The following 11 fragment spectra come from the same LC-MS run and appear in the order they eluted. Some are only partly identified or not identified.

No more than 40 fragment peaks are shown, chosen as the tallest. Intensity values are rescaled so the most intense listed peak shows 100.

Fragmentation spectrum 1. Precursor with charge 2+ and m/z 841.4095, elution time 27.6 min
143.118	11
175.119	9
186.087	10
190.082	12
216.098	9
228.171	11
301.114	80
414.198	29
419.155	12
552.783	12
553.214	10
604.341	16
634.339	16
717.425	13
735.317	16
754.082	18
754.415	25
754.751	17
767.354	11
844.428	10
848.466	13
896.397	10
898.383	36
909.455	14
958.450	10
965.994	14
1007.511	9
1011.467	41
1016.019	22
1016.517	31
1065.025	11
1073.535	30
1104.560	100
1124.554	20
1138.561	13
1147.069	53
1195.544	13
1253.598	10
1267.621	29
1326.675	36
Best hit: DGQLYPEMIKETEK as its M+1 isotope 0.80; else none of these 0.20
Observed mass: 1680.804 Da (M+1 peak)
Matched peaks: y5 at 634.34 | y8 at 1007.51 | y9 at 1104.56 | y9^2 at 552.78 | y10 at 1267.62 | b3 at 301.11 | b4 at 414.20

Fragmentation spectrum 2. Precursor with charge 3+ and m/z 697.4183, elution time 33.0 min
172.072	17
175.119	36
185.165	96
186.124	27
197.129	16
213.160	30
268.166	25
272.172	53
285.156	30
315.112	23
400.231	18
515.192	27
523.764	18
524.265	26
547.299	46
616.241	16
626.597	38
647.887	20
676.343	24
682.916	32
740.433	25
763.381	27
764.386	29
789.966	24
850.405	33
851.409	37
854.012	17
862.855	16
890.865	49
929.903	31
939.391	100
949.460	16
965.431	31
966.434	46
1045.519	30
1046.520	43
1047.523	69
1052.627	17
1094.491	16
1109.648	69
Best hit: GNIVKVN(deam)GPFGVIRPPLRR 0.90
Modified residues: deamidation on N7
Intensity explained: 13%
Cleavages seen: 7 of 18
Taxon: Arabidopsis thaliana
Observed mass: 2089.233 Da
Matched peaks: y1 at 175.12 | y12^2 at 682.92 | y13^2 at 740.43 | y14^2 at 789.97 | y15^2 at 854.01 | b2 at 172.07 | b3 at 285.16

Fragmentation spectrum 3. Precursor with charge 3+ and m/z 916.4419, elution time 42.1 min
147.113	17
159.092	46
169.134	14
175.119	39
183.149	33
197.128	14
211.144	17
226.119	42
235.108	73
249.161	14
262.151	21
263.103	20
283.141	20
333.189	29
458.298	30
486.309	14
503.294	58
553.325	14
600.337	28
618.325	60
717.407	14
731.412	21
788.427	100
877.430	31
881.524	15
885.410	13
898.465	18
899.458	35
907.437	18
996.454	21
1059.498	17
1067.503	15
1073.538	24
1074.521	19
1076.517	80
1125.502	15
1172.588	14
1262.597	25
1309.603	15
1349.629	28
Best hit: VDKGLSPLAGSNEESWC(cam)QGLDGLASR as its M+1 isotope 0.55; else VDKGLSPLAGSN(deam)EESWC(cam)QGLDGLASR 0.35
Deamidation and a 13C precursor both add about 1 Da.
Taxon: Arabidopsis thaliana
Observed mass: 2746.304 Da (M+1 peak)
Matched peaks (best match): y1 at 175.12 | y2 at 262.15 | y3 at 333.19 | y5 at 503.29 | y6 at 618.33 | y7 at 731.41 | y8 at 788.43 | y10 at 1076.52 | y11 at 1262.60 | y12 at 1349.63 | b6 at 600.34 | y9-NH3 at 899.46 | y10-NH3 at 1059.50 | internal PL-CO at 183.15 | internal PL at 211.14 | imm. W at 159.09

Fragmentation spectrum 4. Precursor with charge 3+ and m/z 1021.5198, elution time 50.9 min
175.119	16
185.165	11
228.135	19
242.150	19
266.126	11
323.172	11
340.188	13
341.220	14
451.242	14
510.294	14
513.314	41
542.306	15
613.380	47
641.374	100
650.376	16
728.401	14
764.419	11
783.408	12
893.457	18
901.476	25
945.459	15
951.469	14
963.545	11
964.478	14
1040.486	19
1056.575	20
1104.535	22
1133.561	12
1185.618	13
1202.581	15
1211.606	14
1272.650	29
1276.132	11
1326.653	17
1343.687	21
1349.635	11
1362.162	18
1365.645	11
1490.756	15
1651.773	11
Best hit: ALSSQ(deam)HQVRVEIESLFDGVDFSEPLTR as its M+2 isotope 0.20; else ALSSQHQ(deam)VRVEIESLFDGVDFSEPLTR as its M+2 isotope 0.15; else ALSSQHQVRVEIESLFDGVDFSEPLTR as its M+3 isotope 0.05; else none of these 0.60
Deamidation and a 13C precursor both add about 1 Da.
Observed mass: 3061.538 Da (M+2 peak)
Matched peaks (best match): y1 at 175.12 | y8 at 964.48 | b14^2 at 783.41 | y12-NH3 at 1365.65

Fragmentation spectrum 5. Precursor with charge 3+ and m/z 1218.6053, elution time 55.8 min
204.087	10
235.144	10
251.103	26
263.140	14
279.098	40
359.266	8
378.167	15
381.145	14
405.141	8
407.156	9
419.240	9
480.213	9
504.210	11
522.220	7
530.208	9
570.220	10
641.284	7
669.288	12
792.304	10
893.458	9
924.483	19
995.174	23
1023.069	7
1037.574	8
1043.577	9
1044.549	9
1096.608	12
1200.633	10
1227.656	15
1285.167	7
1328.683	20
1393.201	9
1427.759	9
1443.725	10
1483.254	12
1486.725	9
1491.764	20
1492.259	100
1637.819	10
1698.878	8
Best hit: DYVSGFPTESDFDFTTTTVELRVPEGTN(deam)SVLVK as its M+2 isotope 0.90
Modified residues: deamidation on N28
Intensity explained: 62%
Cleavages seen: 13 of 32
Observed mass: 3652.794 Da (M+2 peak)
Matched peaks: y3 at 359.27 | y10 at 1044.55 | y19^2 at 1023.07 | y20^2 at 1096.61 | y22^2 at 1227.66 | y23^2 at 1285.17 | y24^2 at 1328.68 | y25^2 at 1393.20 | y26^2 at 1443.73 | y27^2 at 1492.26 | y30^2 at 1637.82 | b2 at 279.10 | b3 at 378.17 | b5 at 522.22 | b6 at 669.29 | y27-H2O^2 at 1483.25 | b5-H2O at 504.21 | a2 at 251.10 | internal YV-CO at 235.14 | internal YV at 263.14

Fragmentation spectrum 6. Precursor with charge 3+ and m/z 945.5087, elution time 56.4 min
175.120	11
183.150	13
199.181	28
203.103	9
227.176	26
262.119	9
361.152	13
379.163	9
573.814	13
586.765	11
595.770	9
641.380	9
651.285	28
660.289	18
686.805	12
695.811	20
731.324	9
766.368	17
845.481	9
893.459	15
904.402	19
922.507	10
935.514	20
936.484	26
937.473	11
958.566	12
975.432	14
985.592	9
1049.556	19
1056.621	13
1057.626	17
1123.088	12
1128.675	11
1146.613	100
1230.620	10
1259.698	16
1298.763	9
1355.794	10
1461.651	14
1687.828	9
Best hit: ILFNTFGGNPVC(cam)SAGGLAVLNVIDKEK as its M+1 isotope 0.90
Modified residues: carbamidomethylation on C12
Intensity explained: 32%
Cleavages seen: 11 of 26
Observed mass: 2833.504 Da (M+1 peak)
Matched peaks: y7 at 845.48 | y8 at 958.57 | y9 at 1057.63 | y10 at 1128.68 | y12 at 1298.76 | y13 at 1355.79 | y18^2 at 935.51 | y21^2 at 1049.56 | y22^2 at 1123.09 | y24^2 at 1230.62 | b2 at 227.18 | y12-NH3^2 at 641.38 | b17-H2O at 1687.83 | a2 at 199.18 | internal FGG at 262.12

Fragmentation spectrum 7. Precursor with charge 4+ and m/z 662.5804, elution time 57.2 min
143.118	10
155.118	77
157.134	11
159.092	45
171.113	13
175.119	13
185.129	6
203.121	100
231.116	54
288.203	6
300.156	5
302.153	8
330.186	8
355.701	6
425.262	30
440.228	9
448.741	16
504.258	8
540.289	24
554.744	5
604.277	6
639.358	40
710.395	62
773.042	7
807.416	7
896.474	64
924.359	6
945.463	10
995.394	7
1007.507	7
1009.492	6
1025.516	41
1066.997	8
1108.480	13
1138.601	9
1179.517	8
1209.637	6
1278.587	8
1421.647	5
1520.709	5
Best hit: VMVAIDESKN(deam)SFDALEWAVDHLR as its M+1 isotope 0.85; else none of these 0.15
Modified residues: deamidation on N10
Intensity explained: 80%
Cleavages seen: 14 of 22
Observed mass: 2646.292 Da (M+1 peak)
Matched peaks: y1 at 175.12 | y2 at 288.20 | y3 at 425.26 | y4 at 540.29 | y5 at 639.36 | y6 at 710.40 | y6^2 at 355.70 | y7 at 896.47 | y7^2 at 448.74 | y8 at 1025.52 | y9 at 1138.60 | y10 at 1209.64 | y17^2 at 1009.49 | y18^2 at 1067.00 | y20^3 at 773.04 | b2 at 231.12 | b3 at 330.19 | y7-NH3^2 at 440.23 | y8-H2O at 1007.51 | y8-H2O^2 at 504.26 | a2 at 203.12 | internal VA-CO at 143.12 | internal AI-CO at 157.13 | internal VA at 171.11 | internal AI at 185.13 | internal AID at 300.16 | internal MVA at 302.15 | imm. W at 159.09

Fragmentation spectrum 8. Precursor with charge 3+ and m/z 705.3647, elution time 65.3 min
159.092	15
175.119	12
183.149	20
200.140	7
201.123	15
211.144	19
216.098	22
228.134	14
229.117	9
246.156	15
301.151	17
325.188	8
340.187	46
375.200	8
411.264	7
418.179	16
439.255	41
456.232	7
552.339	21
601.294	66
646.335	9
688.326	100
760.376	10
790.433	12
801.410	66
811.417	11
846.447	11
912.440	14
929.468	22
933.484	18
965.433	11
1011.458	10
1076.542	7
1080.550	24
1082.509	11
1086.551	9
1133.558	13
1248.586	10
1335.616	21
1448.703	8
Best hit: VEWGVLYALASDEEGFLSK as its M+1 isotope 0.55; else LPNAEKIAQQMQTSRNER 0.05; else none of these 0.40
The fragments do not clearly separate these candidates.
Observed mass: 2113.072 Da (M+1 peak)
Matched peaks (best match): y9 at 1011.46 | y10 at 1082.51 | b2 at 229.12 | y12-H2O at 1248.59 | a2 at 201.12 | imm. W at 159.09

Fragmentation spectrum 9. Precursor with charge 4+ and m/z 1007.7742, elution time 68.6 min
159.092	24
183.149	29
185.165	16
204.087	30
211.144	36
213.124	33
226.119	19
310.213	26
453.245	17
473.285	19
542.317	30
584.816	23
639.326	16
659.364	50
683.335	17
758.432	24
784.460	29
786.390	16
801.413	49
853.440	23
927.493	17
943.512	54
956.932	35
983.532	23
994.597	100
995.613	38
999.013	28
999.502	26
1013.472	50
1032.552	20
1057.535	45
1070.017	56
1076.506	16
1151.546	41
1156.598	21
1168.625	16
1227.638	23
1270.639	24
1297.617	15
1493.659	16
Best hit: VC(cam)KGEVFIVPAGHPFTILSQDQDFIAVGFGIYATNSK as its M+2 isotope 0.55; else none of these 0.45
Observed mass: 4027.068 Da (M+2 peak)
Matched peaks: y6 at 683.34 | y8 at 853.44 | y10 at 1057.54 | y11 at 1156.60 | y12 at 1227.64 | b9 at 1032.55 | b18^2 at 983.53

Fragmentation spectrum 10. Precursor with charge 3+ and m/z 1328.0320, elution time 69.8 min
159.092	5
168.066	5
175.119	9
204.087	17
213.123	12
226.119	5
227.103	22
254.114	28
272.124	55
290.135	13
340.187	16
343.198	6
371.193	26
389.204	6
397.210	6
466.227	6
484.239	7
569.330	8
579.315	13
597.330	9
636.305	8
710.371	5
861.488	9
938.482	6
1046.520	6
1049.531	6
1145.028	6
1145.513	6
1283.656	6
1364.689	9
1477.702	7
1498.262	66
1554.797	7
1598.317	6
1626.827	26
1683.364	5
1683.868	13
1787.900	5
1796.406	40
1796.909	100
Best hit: STTVPEIGSLPGIYSFSLAWSEIQTLRPAIENPYSR as its M+2 isotope 0.90
Modified residues: none
Intensity explained: 76%
Cleavages seen: 11 of 35
Observed mass: 3981.074 Da (M+2 peak)
Matched peaks: y1 at 175.12 | y5 at 636.31 | y9 at 1046.52 | y23^2 at 1364.69 | y26^2 at 1498.26 | y27^2 at 1554.80 | y28^2 at 1598.32 | y29^2 at 1626.83 | y30^2 at 1683.36 | y32^2 at 1796.41 | b3 at 290.14 | b4 at 389.20 | y8-H2O^2 at 466.23 | y32-NH3^2 at 1787.90 | b3-H2O at 272.12 | b4-H2O at 371.19 | b7-H2O at 710.37 | internal PE at 227.10 | internal PEI at 340.19 | internal IQT at 343.20 | internal PEIGS at 484.24 | imm. W at 159.09 | y30^2 M+1 at 1683.87 | y32^2 M+1 at 1796.91

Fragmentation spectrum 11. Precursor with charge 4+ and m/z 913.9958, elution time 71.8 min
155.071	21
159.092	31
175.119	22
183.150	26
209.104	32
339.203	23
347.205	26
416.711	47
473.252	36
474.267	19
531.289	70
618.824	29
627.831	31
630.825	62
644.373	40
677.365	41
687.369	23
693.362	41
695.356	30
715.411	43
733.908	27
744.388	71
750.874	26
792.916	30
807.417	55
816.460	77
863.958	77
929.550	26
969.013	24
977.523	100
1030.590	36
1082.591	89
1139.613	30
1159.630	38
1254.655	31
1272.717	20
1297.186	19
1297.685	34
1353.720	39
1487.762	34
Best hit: HAMEIIHLLSDLNPIQVIIDAIVNSGPREDATR as its M+2 isotope 0.99
Modified residues: none
Intensity explained: 62%
Cleavages seen: 16 of 32
Observed mass: 3651.954 Da (M+2 peak)
Matched peaks: y1 at 175.12 | y3 at 347.21 | y13^2 at 693.36 | y14^2 at 750.87 | y15^2 at 807.42 | y16^2 at 863.96 | y18^2 at 977.52 | y20^2 at 1082.59 | y21^2 at 1139.61 | y24^2 at 1297.19 | y25^2 at 1353.72 | b2 at 209.10 | b6 at 695.36 | b7^2 at 416.71 | b8^2 at 473.25 | b11^2 at 630.83 | b12^2 at 687.37 | b13 at 1487.76 | b13^2 at 744.39 | b14^2 at 792.92 | y18-NH3^2 at 969.01 | internal PIQ at 339.20 | y24^2 M+1 at 1297.69

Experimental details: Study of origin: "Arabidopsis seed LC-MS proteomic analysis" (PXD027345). Sample source (organism): Arabidopsis thaliana. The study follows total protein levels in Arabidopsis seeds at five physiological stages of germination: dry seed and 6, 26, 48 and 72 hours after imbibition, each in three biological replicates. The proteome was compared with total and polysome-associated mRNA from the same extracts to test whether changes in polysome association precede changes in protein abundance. Digestion was done with trypsin. Instrument: Q Exactive HF; fragmentation: HCD.